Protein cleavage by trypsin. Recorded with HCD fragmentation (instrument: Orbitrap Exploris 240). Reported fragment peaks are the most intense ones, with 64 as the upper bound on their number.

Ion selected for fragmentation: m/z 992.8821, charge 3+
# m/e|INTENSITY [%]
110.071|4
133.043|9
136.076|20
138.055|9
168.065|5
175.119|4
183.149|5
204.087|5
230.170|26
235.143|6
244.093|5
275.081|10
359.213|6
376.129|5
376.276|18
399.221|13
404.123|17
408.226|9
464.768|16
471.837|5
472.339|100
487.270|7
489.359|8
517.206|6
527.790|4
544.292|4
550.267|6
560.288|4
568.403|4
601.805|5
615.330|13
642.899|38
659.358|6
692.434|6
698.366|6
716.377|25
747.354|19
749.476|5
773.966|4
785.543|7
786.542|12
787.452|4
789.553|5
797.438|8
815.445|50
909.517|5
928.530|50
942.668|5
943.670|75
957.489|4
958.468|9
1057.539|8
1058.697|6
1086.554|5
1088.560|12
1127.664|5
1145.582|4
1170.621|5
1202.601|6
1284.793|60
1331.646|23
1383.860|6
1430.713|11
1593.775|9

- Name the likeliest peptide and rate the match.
  (tmt)-EQGATVLC(cam)GGEVYVPEDPK(tmt)LK(tmt) [0.99]

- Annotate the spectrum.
  133.043: immonium C(cam) | 136.076: immonium Y | 230.170: cleaved tag | 244.093: int. GGE | 275.081: int. C(cam)GG | 359.213: b1+ | 376.276: y1+ | 404.123: int. C(cam)GGE | 472.339: y4++ | 487.270: b2+ | 489.359: y2+ | 544.292: b3+ | 568.403: int. PK(tmt)L | 615.330: b4+ | 642.899: y7++ | 692.434: y8++ | 698.366: b5-H2O+ | 716.377: b5+ | 773.966: y9++ | 787.452: a6+ | 797.438: b6-H2O+ | 815.445: b6+ | 928.530: b7+ | 943.670: y4+ | 1058.697: y5+ | 1088.560: b8+ | 1145.582: b9+ | 1202.601: b10+ | 1284.793: y7+ | 1331.646: b11+ | 1383.860: y8+ | 1430.713: b12+ | 1593.775: b13+

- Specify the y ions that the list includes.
  y1, y2, y4, y5, y7, y8 and y9.

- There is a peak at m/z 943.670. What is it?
  The ion at m/z 943.670 is y4+, corresponding to the last 4 residues (PKLK), charge 1+.

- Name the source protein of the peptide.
  4-trimethylaminobutyraldehyde dehydrogenase (Aldh9a1, Q9JLJ2), residues 348 to 368.

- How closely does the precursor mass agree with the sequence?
  The theoretical value, m/z 992.8822, yields a relative error of -0.1 ppm.